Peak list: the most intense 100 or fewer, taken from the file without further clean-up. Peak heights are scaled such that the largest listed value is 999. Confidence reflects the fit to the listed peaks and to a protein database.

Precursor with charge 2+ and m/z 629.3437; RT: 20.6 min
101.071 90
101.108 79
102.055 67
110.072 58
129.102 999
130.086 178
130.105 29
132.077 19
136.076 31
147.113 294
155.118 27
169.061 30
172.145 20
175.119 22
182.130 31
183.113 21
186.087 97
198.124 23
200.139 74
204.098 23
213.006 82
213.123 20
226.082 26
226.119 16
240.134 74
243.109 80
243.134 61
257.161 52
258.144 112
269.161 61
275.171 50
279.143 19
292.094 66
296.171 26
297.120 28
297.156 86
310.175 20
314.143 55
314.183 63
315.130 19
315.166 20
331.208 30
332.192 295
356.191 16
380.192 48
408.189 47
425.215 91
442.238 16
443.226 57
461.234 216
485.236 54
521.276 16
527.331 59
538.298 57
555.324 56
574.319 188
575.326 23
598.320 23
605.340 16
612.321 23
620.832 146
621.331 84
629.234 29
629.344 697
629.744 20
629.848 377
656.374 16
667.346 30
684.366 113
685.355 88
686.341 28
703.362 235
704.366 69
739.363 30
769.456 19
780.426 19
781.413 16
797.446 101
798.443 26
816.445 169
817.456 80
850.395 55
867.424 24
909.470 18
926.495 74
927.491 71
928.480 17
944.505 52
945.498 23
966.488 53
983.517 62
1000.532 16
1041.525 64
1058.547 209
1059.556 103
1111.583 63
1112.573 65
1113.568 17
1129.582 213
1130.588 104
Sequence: KANQIEIEGQK (firm)
Mods: none | Chemical formula: C53H92N16O19 | Theoretical neutral mass: 1256.6725 Da | Error: +0.3 ppm | Matched intensity: 87% | Backbone bonds with an ion: 10 of 10 | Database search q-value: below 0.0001 | Protein's organism: Dreissena polymorpha | Order taken from the database: none
Identified fragments: [(101.07, "immonium Q"), (101.11, "a1+"), (102.06, "immonium E"), (129.10, "y1-H2O+"), (130.09, "y1-NH3+"), (130.11, "y1-H2O+ M+1"), (147.11, "y1+"), (172.15, "a2+"), (182.13, "b2-H2O+"), (183.11, "b2-NH3+"), (186.09, "internal-AN"), (200.14, "b2+"), (243.11, "internal-NQ"), (243.13, "internal-IE"), (257.16, "y2-H2O+"), (258.14, "y2-NH3+"), (269.16, "b5-H2O++"), (275.17, "y2+"), (296.17, "b3-H2O+"), (297.12, "internal-EGQ-H2O"), (297.16, "b3-NH3+"), (314.14, "internal-ANQ"), (314.18, "b3+"), (315.13, "internal-EGQ"), (315.17, "y3-NH3+"), (332.19, "y3+"), (356.19, "internal-NQI"), (425.22, "b4-NH3+"), (442.24, "b4+"), (443.23, "y4-H2O+"), (461.23, "y4+"), (485.24, "internal-NQIE"), (527.33, "a5+"), (538.30, "b5-NH3+"), (555.32, "b5+"), (574.32, "y5+"), (575.33, "y5+ M+1"), (620.83, "prec-NH3++"), (621.33, "prec-NH3++ M+1"), (629.34, "prec++"), (629.85, "prec++ M+1"), (656.37, "a6+"), (667.35, "b6-NH3+"), (684.37, "b6+"), (685.36, "y6-H2O+"), (686.34, "y6-NH3+"), (703.36, "y6+"), (704.37, "y6+ M+1"), (769.46, "a7+"), (780.43, "b7-NH3+"), (797.45, "b7+"), (798.44, "b7+ M+1"), (816.45, "y7+"), (817.46, "y7+ M+1"), (909.47, "b8-NH3+"), (926.50, "b8+"), (927.49, "b8+ M+1"), (944.51, "y8+"), (966.49, "b9-NH3+"), (983.52, "b9+"), (1041.53, "y9-NH3+"), (1058.55, "y9+"), (1059.56, "y9+ M+1"), (1111.58, "b10+"), (1129.58, "y10+"), (1130.59, "y10+ M+1")]

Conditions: The sample under study is from Dreissena polymorpha. The peptides result from digestion with trypsin. Instrument for these spectra: Q Exactive.